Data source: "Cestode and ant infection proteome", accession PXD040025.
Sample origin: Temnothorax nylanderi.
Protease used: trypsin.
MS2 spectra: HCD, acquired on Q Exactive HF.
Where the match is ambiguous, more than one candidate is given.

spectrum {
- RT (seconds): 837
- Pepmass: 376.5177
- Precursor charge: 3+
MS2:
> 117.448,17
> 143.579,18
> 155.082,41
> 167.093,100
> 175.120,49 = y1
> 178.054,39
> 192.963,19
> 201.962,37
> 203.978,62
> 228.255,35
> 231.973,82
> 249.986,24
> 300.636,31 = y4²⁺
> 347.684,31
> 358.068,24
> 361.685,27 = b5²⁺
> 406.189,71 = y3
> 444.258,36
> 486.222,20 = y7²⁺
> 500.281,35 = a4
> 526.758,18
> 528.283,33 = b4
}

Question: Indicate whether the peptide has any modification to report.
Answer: Affirmative: carbamidomethylation on H5 and carbamidomethylation on C7.

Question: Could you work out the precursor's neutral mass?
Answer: 1126.531 Da [(m/z − 1.00728) × 3].

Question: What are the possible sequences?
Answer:
  RLEEH(+57.02)AC(+57.02)R (prob. 0.90)